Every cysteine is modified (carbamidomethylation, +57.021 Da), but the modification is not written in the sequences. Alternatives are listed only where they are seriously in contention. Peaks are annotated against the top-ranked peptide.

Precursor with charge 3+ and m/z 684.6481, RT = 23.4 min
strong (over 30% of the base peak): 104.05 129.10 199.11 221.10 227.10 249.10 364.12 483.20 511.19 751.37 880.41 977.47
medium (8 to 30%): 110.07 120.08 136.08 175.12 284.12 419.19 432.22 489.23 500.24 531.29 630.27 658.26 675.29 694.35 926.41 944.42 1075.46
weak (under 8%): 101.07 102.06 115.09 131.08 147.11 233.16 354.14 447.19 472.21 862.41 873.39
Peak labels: 101.07 -> immonium Q, 102.06 -> immonium E, 104.05 -> immonium M, 110.07 -> immonium H, 120.08 -> immonium F, 136.08 -> immonium Y, 175.12 -> y1, 199.11 -> int(PE-CO), 221.10 -> a2, 227.10 -> int(PE), 249.10 -> b2, 284.12 -> int(PEG), 364.12 -> b3, 432.22 -> y3, 447.19 -> int(PEGY), 483.20 -> a4, 489.23 -> y8++, 511.19 -> b4, 531.29 -> y4, 630.27 -> a5, 658.26 -> b5, 694.35 -> y5, 751.37 -> y6, 862.41 -> y7-H2O, 873.39 -> b7, 880.41 -> y7, 926.41 -> b8-H2O, 944.42 -> b8, 977.47 -> y8, 1075.46 -> b9
Match: (-17.03)-QHDFFKSAMPEGYVQER (99%)
Mods: cyclisation to pyroglutamate on the N-terminus
Theoretical neutral mass: 2050.9207 Da
Backbone bonds with an ion: 13 of 16
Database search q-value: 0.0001
From protein: Green fluorescent protein (GFP, P42212)
Species: Aequorea victoria
Neutral mass: 2050.922 Da

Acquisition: The sample was obtained from Homo sapiens. Sample details: strain: HEK293T; material: cell lysate; genotype: transient expression of GFP-TLNRD1; treatment: GFP-TLNRD1 bait; medium: DMEM with 10% fetal bovine serum; extract: GFP-Trap pulldown. The sample was digested using trypsin. MS2 spectra: HCD, acquired on Orbitrap Fusion Lumos.